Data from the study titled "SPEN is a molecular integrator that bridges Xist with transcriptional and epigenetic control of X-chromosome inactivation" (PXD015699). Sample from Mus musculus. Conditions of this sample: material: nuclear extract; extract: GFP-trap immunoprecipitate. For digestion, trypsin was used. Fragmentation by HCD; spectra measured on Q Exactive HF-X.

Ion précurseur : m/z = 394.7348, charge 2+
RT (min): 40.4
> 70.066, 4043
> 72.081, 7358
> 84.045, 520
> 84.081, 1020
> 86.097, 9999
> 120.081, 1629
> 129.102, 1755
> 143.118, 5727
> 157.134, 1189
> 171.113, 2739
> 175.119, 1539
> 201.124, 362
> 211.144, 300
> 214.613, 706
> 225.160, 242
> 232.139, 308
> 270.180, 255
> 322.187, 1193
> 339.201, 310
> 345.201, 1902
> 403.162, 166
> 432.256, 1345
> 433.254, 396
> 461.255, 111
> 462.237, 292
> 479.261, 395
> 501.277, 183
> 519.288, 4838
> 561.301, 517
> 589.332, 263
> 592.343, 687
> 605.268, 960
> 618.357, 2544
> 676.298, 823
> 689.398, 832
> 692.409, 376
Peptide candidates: {"GLVSSLGR": "99%"}
Elemental formula: C33H61N11O11 | Calculated monoisotopic mass: 787.4552 Da | Error: -0.2 ppm | Intensity explained: 65% | Bond coverage: 5 of 7 | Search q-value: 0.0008 | Precursor neutral mass: 787.455 Da | Order not fixed by the main ion series: G1-L2, S5-L6
Peaks accounted for:
> 70.066, 4043 = ?
> 72.081, 7358 = immonium V
> 84.045, 520 = ?
> 84.081, 1020 = ?
> 86.097, 9999 = immonium L/I
> 120.081, 1629 = ?
> 129.102, 1755 = ?
> 143.118, 5727 = a2
> 157.134, 1189 = ?
> 171.113, 2739 = b2
> 175.119, 1539 = y1
> 201.124, 362 = internal SL
> 211.144, 300 = ?
> 214.613, 706 = ?
> 225.160, 242 = ?
> 232.139, 308 = y2
> 270.180, 255 = b3
> 322.187, 1193 = ?
> 339.201, 310 = b4-H2O
> 345.201, 1902 = ?
> 403.162, 166 = ?
> 432.256, 1345 = y4
> 433.254, 396 = ?
> 461.255, 111 = ?
> 462.237, 292 = ?
> 479.261, 395 = ?
> 501.277, 183 = y5-H2O
> 519.288, 4838 = y5
> 561.301, 517 = ?
> 589.332, 263 = ?
> 592.343, 687 = ?
> 605.268, 960 = ?
> 618.357, 2544 = y6
> 676.298, 823 = ?
> 689.398, 832 = ?
> 692.409, 376 = ?